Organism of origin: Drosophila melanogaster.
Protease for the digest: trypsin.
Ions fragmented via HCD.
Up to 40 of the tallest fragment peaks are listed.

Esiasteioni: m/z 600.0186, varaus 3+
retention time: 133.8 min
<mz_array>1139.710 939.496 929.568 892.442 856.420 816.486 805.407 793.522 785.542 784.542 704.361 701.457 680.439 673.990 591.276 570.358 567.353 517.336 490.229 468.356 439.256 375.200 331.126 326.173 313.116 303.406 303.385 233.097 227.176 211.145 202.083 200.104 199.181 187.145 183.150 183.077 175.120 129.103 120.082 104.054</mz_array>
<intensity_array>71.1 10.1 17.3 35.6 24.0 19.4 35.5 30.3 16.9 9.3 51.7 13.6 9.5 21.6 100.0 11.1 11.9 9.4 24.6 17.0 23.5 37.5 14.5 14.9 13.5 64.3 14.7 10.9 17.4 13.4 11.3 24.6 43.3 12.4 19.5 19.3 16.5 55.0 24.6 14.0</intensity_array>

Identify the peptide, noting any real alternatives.
IIKLPLDLSTLTDAER (99%)

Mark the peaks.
{"175.120": "y1", "183.150": "internal LP-CO", "199.181": "a2", "211.145": "internal LP", "227.176": "b2", "326.173": "internal PLD", "375.200": "y3", "439.256": "internal LPLD", "468.356": "b4", "490.229": "y4", "591.276": "y5", "704.361": "y6", "793.522": "b7", "805.407": "y7", "892.442": "y8"}

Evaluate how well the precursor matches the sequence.
The error is +5.1 ppm, given a calculated m/z of 600.0155.

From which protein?
Large ribosomal subunit protein mL55 (mRpL55, Q9VE04), residues 57 to 72.